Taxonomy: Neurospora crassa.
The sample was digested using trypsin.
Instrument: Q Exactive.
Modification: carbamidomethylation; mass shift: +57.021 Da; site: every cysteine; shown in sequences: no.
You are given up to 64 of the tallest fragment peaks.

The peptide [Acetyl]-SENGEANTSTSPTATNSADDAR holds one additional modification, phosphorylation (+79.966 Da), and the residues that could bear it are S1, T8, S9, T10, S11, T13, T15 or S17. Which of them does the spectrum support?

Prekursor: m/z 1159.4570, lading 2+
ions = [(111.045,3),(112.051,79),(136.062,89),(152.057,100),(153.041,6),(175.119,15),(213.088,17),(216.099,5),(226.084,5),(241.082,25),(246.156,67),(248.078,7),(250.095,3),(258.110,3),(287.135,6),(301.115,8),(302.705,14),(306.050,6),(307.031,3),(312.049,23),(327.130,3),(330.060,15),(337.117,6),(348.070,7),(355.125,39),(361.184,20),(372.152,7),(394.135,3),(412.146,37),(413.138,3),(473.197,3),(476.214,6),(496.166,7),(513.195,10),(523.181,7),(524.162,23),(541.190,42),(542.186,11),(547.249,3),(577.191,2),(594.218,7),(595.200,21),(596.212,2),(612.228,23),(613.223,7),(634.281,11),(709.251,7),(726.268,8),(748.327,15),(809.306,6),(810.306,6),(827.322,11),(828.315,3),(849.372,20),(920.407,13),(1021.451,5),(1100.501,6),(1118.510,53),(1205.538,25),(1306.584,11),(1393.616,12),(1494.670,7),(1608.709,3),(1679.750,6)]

The modified site is S1, giving [Acetyl]-S[Phospho]ENGEANTSTSPTATNSADDAR. A fit to y15 at 1494.670, y16 at 1608.709 and y17 at 1679.750 is obtained with S1 and not with T8. Supporting ion data: y14 at 1393.616, y15 at 1494.670 and y17 at 1679.750. Fit: S1, not S9. Modification at S1 explains y13 at 1306.584, y14 at 1393.616 and y15 at 1494.670; modification at T10 does not.

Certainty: firm
Peak assignments: 175.119 y1 | 216.099 int(NT) | 241.082 b2-98 | 246.156 y2 | 258.110 int(GEA) | 287.135 int(ANT) | 301.115 int(ENG) | 355.125 b3-98 | 361.184 y3 | 372.152 int(NGEA) | 412.146 b4-98 | 476.214 y4 | 541.190 b5-98 | 547.249 y5 | 612.228 b6-98 | 634.281 y6 | 726.268 b7-98 | 748.327 y7 | 827.322 b8-98 | 849.372 y8 | 920.407 y9 | 1021.451 y10 | 1100.501 y11-18 | 1118.510 y11 | 1205.538 y12 | 1306.584 y13 | 1393.616 y14 | 1494.670 y15 | 1608.709 y16 | 1679.750 y17